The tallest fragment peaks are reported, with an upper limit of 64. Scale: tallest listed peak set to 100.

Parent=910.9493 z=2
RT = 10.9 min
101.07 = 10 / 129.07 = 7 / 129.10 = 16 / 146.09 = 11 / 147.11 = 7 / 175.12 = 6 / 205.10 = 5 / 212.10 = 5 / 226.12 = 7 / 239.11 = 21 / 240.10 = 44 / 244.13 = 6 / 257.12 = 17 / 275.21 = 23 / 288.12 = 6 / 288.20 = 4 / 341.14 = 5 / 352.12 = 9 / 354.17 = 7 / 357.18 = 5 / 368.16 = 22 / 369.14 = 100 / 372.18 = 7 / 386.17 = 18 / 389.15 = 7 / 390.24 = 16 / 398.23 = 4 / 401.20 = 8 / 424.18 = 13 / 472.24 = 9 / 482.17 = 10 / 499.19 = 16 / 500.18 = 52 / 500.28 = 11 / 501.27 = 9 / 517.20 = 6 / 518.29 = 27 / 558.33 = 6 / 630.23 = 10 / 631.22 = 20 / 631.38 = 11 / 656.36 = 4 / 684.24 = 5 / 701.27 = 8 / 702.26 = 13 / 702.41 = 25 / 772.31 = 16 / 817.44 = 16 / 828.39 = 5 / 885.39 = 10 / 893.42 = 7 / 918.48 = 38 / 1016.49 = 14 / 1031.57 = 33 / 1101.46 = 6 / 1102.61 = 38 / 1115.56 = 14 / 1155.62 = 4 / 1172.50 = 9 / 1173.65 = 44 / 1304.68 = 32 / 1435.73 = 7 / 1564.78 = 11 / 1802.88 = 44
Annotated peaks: 147.11 = y1 +K; 275.21 = y2 +K; 390.24 = y3 +D; 518.29 = y4 +Q; 631.38 = y5 +I; 702.41 = y6 +A; 817.44 = y7 +D; 918.48 = y8 +T; 1031.57 = y9 +L; 1102.61 = y10 +A; 1173.65 = y11 +A; 1304.68 = y12 +M; 1435.73 = y13 +M; 1564.78 = y14 +E; 257.12 = b2 +QQ; 386.17 = b3 +E; 517.20 = b4 +M; 129.10 = y1-18; 500.28 = y4-18; 501.27 = y4-17; 1155.62 = y11-18; 239.11 = b2-18; 240.10 = b2-17; 368.16 = b3-18; 369.14 = b3-17; 499.19 = b4-18; 500.18 = b4-17; 630.23 = b5-18; 631.22 = b5-17; 701.27 = b6-18; 702.26 = b6-17; 772.31 = b7-18; 885.39 = b8-18; 1101.46 = b10-18; 1172.50 = b11-18; 101.07 = a1; 244.13 = int. DK; 288.12 = int. TDA; 357.18 = int. IQD; 389.15 = int. QEM; 401.20 = int. ALTD
First choice: QQEMMAALTDAIQDKK, 99%
Elemental formula: C75H129N21O27S2; Calculated monoisotopic mass: 1819.8808 Da; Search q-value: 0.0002; Neutral mass: 1819.884 Da

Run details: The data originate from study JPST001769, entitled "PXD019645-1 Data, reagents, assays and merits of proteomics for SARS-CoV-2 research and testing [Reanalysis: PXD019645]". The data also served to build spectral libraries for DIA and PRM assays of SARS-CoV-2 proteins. Cell line proteomes, likely fractionated for deep coverage and in part stable isotope labelled; LC-MS/MS on Orbitrap Fusion Lumos; reprocessed with MaxQuant. Proteolysis was carried out with trypsin. Spectra were acquired on Orbitrap Fusion Lumos.